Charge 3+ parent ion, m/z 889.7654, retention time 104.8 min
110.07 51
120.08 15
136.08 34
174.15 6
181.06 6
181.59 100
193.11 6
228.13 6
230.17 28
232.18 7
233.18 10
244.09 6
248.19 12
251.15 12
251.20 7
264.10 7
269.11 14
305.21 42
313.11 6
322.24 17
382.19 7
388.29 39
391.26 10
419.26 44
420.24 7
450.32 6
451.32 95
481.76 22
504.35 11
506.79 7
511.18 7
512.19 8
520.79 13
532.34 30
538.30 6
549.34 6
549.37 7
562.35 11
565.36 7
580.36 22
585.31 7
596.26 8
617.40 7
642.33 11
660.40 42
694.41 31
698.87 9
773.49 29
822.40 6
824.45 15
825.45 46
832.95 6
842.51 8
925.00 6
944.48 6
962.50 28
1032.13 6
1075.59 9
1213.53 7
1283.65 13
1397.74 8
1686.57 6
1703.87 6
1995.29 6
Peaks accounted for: 451.32 y1 | 580.36 y2 | 694.41 y3 | 825.45 y4 | 962.50 y5 | 481.76 y5 2+ | 1075.59 y6 | 538.30 y6 2+ | 419.26 b1 | 532.34 b2 | 660.40 b3 | 773.49 b4 | 562.35 y2-H2O | 842.51 b5-H3PO4 | 391.26 a1 | 504.35 a2 | 228.13 internal NI | 244.09 internal EN | 251.15 internal IH | 269.11 internal HM | 382.19 internal IHM | 512.19 internal HMNE | 110.07 Imm-H | 305.21 whole tag
Candidate: (tmtpro)-NLQLS(ph)S(ph)EENIIHMNEK(tmtpro) (confidence 99%)
PTMs: a TMTpro tag on the N-terminus, phosphorylation on S5, phosphorylation on S6 and a TMTpro tag on K16 | Monoisotopic mass: 2666.2673 Da | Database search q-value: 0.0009 | From protein: Uncharacterized protein (PF3D7_1344700, A0A5K1K8X4) | Position in protein: 856-871 | Species: Plasmodium falciparum | Measured neutral mass: 2666.274 Da

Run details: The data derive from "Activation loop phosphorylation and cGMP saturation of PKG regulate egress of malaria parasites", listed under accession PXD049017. The sample originates from Plasmodium falciparum 3D7. Sample conditions: strain: 3D7; material: schizonts; treatment: compound 2 for 2 h then washout for 15 min; extract: phosphopeptides (SMOAC TiO2 and Fe-NTA), high pH reversed-phase fraction; tmt mix: PKG-GFP control, pkg T695A and pkg T695E lines (rapamycin treated), 3 biological x 2 technical replicates; fraction: 4. Protease: trypsin. Note that the data were acquired on Orbitrap Eclipse with HCD fragmentation.